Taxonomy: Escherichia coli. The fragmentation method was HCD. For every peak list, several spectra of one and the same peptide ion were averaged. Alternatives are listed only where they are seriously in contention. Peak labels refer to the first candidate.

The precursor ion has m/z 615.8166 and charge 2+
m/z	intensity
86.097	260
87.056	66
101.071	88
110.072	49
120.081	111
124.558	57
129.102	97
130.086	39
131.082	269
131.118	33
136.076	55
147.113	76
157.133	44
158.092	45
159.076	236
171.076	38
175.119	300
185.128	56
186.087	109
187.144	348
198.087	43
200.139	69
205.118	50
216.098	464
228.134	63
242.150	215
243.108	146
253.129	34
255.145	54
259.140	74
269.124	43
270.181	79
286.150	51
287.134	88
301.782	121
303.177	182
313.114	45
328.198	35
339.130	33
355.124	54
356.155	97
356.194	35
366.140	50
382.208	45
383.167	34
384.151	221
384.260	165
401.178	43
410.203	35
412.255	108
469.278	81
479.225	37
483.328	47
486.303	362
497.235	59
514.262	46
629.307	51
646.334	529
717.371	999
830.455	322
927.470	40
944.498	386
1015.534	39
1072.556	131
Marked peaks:
175.119 → y1
486.303 → y4
646.334 → y5
717.371 → y6
830.455 → y7
944.498 → y8
1015.534 → y9
1072.556 → y10
159.076 → b2
216.098 → b3
287.134 → b4
401.178 → b5
514.262 → b6
158.092 → y1-NH3
469.278 → y4-NH3
629.307 → y5-NH3
927.470 → y8-NH3
198.087 → b3-H2O
269.124 → b4-H2O
383.167 → b5-H2O
384.151 → b5-NH3
497.235 → b6-NH3
131.082 → a2
259.140 → a4
157.133 → int(LA-CO)
185.128 → int(LA)
186.087 → int(AN)
200.139 → int(NL-CO)
228.134 → int(NL)
243.108 → int(GAN)
356.194 → int(GANL)
86.097 → Imm-L/I
87.056 → Imm-N
Interpretation: SAGANLAC[+57.0215]PTIR
Posterior probability: 0.99
PTMs: carbamidomethylation on C8
Chemical formula: C50H87N17O17S
Calculated monoisotopic mass: 1229.6187 Da
Matched intensity: 69%
Backbone bonds with an ion: 8 of 11
Organism: Escherichia coli